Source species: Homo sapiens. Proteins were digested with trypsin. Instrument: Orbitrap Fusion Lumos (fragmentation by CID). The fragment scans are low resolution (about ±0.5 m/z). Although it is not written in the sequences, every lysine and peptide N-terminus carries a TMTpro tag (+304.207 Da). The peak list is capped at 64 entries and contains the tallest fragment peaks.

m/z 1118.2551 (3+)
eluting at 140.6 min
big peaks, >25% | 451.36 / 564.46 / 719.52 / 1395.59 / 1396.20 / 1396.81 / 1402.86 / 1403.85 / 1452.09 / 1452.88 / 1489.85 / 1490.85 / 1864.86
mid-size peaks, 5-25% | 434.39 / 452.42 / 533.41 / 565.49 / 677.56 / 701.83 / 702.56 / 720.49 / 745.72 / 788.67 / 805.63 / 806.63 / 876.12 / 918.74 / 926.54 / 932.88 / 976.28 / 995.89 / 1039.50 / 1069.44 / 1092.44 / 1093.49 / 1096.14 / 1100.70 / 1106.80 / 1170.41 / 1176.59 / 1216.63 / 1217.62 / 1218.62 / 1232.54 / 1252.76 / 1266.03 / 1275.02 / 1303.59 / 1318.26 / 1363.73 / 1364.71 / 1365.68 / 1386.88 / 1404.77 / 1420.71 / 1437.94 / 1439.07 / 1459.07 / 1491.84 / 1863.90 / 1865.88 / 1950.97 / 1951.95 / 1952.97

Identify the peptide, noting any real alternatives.
* EVWPEGDVFGSQDISPEEEIQLLK | near certain, 99%

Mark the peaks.
y1 (451.36), y1 M+1 (452.42), b2 (533.41), y2 (564.46), y2 M+1 (565.49), y3 (677.56), b3 (719.52), b3 M+1 (720.49), y10^2+ (745.72), y4 (805.63), y4 M+1 (806.63), b13^2+ (876.12), y5 (918.74), b14^2+ (932.88), b15^2+ (976.28), y15^2+ (995.89), y16^2+ (1069.44), y18^2+ or y7 (1176.59), b8 (1216.63), b8 M+1 (1217.62), b20^2+ (1275.02), b9 (1363.73), b9 M+1 (1364.71), b22^2+ (1395.59), y9 (1402.86), y9 M+1 (1403.85), b10 (1420.71), y10 (1489.85), y10 M+1 (1490.85), b14 (1863.90), b15 (1950.97)